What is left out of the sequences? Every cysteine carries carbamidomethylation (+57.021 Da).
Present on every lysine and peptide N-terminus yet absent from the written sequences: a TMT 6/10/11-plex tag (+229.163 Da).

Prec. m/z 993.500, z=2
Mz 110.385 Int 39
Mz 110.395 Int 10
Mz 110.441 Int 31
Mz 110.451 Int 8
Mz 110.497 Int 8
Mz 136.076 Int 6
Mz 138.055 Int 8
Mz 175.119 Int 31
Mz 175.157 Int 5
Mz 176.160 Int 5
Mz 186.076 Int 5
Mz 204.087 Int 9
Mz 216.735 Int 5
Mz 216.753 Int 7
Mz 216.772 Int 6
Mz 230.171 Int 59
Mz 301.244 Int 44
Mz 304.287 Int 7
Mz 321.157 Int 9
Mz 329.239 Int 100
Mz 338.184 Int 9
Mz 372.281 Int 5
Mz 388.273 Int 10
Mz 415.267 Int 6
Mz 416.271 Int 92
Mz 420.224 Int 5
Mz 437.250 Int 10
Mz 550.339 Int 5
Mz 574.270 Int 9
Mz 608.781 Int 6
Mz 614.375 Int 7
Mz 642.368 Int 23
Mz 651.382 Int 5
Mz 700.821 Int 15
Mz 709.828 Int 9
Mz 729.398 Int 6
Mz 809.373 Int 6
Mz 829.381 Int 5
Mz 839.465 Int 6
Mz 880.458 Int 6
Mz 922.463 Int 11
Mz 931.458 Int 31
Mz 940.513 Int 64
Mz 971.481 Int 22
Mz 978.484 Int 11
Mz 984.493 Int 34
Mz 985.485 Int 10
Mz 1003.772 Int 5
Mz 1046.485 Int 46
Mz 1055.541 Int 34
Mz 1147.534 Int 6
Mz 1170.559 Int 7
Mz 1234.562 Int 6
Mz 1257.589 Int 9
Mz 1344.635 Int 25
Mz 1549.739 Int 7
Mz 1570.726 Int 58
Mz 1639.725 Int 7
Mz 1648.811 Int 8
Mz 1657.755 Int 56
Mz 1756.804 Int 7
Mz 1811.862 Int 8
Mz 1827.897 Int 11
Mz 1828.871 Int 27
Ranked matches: {"VSPESSDDTSTTIVYR": "99%"}
Molecular formula: C81[13C]4H137N20[15N]O33
Theoretical neutral mass: 1984.9792 Da
Explained intensity: 73%
Bonds covered: 14 of 15
Protein's organism: Rattus norvegicus
Neutral mass: 1984.985 Da
Interpreted peaks:
Mz 110.385 Int 39 = ?
Mz 110.395 Int 10 = ?
Mz 110.441 Int 31 = ?
Mz 110.451 Int 8 = ?
Mz 110.497 Int 8 = ?
Mz 136.076 Int 6 = Imm-Y
Mz 138.055 Int 8 = ?
Mz 175.119 Int 31 = y1
Mz 175.157 Int 5 = ?
Mz 176.160 Int 5 = ?
Mz 186.076 Int 5 = ?
Mz 204.087 Int 9 = ?
Mz 216.735 Int 5 = ?
Mz 216.753 Int 7 = ?
Mz 216.772 Int 6 = ?
Mz 230.171 Int 59 = tag ion
Mz 301.244 Int 44 = a1
Mz 304.287 Int 7 = ?
Mz 321.157 Int 9 = y2-NH3
Mz 329.239 Int 100 = b1
Mz 338.184 Int 9 = y2
Mz 372.281 Int 5 = ?
Mz 388.273 Int 10 = a2
Mz 415.267 Int 6 = ?
Mz 416.271 Int 92 = b2
Mz 420.224 Int 5 = y3-NH3
Mz 437.250 Int 10 = y3
Mz 550.339 Int 5 = y4
Mz 574.270 Int 9 = ?
Mz 608.781 Int 6 = ?
Mz 614.375 Int 7 = a4
Mz 642.368 Int 23 = b4
Mz 651.382 Int 5 = y5
Mz 700.821 Int 15 = ?
Mz 709.828 Int 9 = ?
Mz 729.398 Int 6 = b5
Mz 809.373 Int 6 = ?
Mz 829.381 Int 5 = y15²⁺
Mz 839.465 Int 6 = y7
Mz 880.458 Int 6 = ?
Mz 922.463 Int 11 = ?
Mz 931.458 Int 31 = b7
Mz 940.513 Int 64 = y8
Mz 971.481 Int 22 = ?
Mz 978.484 Int 11 = ?
Mz 984.493 Int 34 = prec-H2O²⁺
Mz 985.485 Int 10 = ?
Mz 1003.772 Int 5 = ?
Mz 1046.485 Int 46 = b8
Mz 1055.541 Int 34 = y9
Mz 1147.534 Int 6 = b9
Mz 1170.559 Int 7 = y10
Mz 1234.562 Int 6 = b10
Mz 1257.589 Int 9 = y11
Mz 1344.635 Int 25 = y12
Mz 1549.739 Int 7 = b13
Mz 1570.726 Int 58 = y14
Mz 1639.725 Int 7 = y15-H2O
Mz 1648.811 Int 8 = b14
Mz 1657.755 Int 56 = y15
Mz 1756.804 Int 7 = ?
Mz 1811.862 Int 8 = b15
Mz 1827.897 Int 11 = ?
Mz 1828.871 Int 27 = ?

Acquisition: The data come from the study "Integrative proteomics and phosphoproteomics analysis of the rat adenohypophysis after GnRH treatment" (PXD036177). The sample under study is from Rattus norvegicus. Sample conditions: material: adenohypophysis; multiplexed conditions: negative control and GnRH (gonadorelin) treated. Enzyme: trypsin. Fragmentation by HCD; spectra measured on Q Exactive HF.